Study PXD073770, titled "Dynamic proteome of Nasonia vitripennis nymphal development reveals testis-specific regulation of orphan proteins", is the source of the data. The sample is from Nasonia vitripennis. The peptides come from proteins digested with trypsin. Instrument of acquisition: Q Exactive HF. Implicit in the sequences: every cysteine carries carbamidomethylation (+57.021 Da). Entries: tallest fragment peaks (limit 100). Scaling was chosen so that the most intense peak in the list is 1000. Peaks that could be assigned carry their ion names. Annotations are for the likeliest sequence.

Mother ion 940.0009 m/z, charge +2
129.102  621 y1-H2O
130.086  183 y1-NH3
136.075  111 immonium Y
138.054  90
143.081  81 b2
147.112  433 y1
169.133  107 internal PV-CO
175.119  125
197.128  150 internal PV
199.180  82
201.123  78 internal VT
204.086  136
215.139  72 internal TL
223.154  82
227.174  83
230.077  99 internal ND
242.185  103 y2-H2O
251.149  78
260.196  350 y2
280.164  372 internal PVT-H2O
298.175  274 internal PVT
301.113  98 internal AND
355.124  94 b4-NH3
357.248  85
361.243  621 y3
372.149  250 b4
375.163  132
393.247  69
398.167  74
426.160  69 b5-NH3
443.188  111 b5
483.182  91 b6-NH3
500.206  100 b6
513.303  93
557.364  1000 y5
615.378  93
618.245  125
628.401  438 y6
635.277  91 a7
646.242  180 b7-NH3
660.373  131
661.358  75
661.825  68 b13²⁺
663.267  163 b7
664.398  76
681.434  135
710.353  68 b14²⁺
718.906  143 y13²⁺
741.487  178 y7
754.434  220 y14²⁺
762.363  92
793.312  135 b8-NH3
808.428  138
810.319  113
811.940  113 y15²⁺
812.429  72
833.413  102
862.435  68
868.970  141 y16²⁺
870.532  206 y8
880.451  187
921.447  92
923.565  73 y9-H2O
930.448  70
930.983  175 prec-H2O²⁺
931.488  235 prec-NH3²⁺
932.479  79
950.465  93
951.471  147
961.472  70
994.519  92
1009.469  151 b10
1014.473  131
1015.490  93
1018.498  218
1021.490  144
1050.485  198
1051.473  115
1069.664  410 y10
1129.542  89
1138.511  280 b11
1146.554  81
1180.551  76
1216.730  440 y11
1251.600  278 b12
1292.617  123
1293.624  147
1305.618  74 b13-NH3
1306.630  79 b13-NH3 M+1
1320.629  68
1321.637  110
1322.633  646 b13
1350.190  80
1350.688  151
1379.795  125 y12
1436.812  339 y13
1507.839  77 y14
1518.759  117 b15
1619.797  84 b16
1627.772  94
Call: AANDAGYFKAEIAPVTLK (confidence 0.99)
Modified residues: none
Elemental formula: C86H135N21O26
Mass error: -0.8 ppm
Cleavages seen: 15 of 17
Observed mass: 1877.987 Da
Stretches of unproven order: K9-A10